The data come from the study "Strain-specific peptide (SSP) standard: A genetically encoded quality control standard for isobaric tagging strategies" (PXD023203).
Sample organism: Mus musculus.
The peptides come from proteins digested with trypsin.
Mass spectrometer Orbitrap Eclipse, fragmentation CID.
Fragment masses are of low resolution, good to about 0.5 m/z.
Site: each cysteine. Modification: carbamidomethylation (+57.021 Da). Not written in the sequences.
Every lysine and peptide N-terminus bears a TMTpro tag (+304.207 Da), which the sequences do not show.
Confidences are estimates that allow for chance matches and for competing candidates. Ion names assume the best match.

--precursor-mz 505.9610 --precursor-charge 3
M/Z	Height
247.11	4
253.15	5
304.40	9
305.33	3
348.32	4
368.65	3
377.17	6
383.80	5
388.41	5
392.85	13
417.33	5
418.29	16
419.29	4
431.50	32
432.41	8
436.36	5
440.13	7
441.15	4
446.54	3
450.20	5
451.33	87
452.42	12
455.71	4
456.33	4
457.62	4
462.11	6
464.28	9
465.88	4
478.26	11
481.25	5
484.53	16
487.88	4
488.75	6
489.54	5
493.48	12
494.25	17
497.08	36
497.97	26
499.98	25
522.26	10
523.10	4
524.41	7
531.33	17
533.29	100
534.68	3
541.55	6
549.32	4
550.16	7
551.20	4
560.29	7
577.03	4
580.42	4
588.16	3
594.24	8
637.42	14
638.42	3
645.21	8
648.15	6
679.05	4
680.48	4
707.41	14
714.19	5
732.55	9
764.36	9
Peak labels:
451.33,y1 +K
522.26,y2 +A
637.42,y3 +D
392.85,y4++ +M[Oxidation]
493.48,y7++ +GGS
418.29,b1 +I
531.33,b2 +I
732.55,b5 +GGS
533.29,b8++ +M[Oxidation]DA
431.50,b6-H2O++
499.98,precursor-H2O+++
419.29,b1 M+1
452.42,y1 M+1
523.10,y2 M+1
638.42,y3 M+1
Interpretation: IIGGSM[Oxidation]DAK 0.99
PTMs: oxidation on M6
Formula: C53[13C]14H116N12[15N]4O20S
Monoisotopic mass: 1514.8624 Da
Matched intensity: 51%
Cleavages seen: 6 of 8
From protein: Haptoglobin (Hp, Q61646)
Residues: 103-111
Organism: Mus musculus
Order not shown by the fragments: G3-S5